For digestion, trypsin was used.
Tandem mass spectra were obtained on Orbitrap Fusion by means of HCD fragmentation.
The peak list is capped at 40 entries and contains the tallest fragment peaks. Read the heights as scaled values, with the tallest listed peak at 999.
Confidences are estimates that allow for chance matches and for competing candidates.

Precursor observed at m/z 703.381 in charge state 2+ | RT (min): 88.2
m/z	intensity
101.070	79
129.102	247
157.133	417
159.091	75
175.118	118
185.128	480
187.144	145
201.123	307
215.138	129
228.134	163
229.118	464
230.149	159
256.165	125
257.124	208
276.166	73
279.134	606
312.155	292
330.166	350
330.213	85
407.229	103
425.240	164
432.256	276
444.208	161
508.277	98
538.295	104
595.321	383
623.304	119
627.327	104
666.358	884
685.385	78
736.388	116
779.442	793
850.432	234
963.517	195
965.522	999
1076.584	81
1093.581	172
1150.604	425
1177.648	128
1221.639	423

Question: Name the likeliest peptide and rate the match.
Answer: VETLLNLDTKPY, 99%

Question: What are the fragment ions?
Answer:
mz,ion
279.134,y2
407.229,y3
508.277,y4
623.304,y5
736.388,y6
850.432,y7
963.517,y8
1177.648,y10
229.118,b2
330.166,b3
312.155,b3-H2O
425.240,b4-H2O
201.123,a2
444.208,int. NLDT

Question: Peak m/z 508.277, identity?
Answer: The ion observed at m/z 508.277 is y4. It represents the last 4 residues (TKPY), charge 1+.

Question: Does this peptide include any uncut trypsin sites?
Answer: No missed cleavages.

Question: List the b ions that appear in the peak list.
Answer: b2 and b3.